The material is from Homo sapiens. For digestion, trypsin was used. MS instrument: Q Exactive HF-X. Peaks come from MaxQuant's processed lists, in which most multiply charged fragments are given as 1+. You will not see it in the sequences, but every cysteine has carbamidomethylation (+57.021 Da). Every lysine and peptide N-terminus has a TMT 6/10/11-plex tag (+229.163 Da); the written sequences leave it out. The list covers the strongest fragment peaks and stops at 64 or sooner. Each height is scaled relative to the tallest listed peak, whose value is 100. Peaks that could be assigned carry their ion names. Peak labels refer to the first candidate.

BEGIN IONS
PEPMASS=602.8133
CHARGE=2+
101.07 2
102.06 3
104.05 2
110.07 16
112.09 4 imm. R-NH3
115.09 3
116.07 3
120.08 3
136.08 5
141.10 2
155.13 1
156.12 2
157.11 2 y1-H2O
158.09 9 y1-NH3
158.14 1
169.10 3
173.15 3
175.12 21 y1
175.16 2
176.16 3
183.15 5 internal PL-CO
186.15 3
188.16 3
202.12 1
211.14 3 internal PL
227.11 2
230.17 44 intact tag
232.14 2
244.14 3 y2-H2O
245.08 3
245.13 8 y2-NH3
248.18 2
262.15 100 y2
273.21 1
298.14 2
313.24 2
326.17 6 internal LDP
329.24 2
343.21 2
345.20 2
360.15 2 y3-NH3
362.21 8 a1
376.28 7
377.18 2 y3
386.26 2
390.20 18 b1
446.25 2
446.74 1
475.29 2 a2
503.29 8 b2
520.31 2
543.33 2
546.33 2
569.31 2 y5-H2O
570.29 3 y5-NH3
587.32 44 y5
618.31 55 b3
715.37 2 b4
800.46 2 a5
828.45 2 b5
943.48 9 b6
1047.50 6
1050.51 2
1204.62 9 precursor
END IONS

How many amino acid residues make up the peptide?
8 residues.

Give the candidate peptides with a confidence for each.
CLDPLDSR (confidence 0.99)

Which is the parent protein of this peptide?
PTB domain-containing engulfment adapter protein 1 (GULP1, Q9UBP9), residues 296 to 303.

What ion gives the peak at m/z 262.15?
m/z 262.15 is assigned as y2, that is, the last 2 residues (SR), charge 1+.